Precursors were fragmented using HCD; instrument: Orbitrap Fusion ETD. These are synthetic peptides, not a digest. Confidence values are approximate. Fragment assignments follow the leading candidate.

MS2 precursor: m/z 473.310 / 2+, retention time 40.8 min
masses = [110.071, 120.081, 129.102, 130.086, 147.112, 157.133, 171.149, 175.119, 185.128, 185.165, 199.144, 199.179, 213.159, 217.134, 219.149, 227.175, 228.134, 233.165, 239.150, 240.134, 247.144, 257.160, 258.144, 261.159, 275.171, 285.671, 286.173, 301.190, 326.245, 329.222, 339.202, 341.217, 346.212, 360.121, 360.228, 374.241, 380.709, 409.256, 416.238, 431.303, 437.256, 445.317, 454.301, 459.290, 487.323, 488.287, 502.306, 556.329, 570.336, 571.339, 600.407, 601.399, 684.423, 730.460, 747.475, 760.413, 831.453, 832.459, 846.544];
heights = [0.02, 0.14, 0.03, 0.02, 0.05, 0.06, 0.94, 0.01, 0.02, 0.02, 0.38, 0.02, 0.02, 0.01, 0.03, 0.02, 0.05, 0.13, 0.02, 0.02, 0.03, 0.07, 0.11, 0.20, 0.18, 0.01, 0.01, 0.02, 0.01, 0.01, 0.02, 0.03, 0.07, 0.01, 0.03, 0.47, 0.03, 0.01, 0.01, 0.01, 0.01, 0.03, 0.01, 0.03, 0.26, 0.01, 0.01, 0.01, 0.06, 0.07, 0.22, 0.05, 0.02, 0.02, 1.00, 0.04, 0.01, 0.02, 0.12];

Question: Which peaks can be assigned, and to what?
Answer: {"y1 +K": 147.112, "y2 +Q": 275.171, "y3 +V": 374.241, "y4 +I": 487.323, "y5 +L": 600.407, "y6 +F": 747.475, "y7 +V": 846.544, "b2 +VV": 199.144, "b3 +F": 346.212, "y1-H2O": 129.102, "y1-NH3": 130.086, "y2-H2O": 257.160, "y2-NH3": 258.144, "a2": 171.149, "internal IV-CO": 185.165, "internal LI-CO": 199.179, "internal IV": 213.159, "internal VF-CO": 219.149, "internal LI": 227.175, "internal VQ": 228.134, "internal FL-CO": 233.165, "internal VF": 247.144, "internal FL": 261.159, "internal LIV": 326.245, "internal IVQ": 341.217, "internal VFL": 360.228, "internal LIVQ": 454.301, "imm. F": 120.081}

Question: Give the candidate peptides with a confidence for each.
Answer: VVFLIVQK
P(correct): 0.99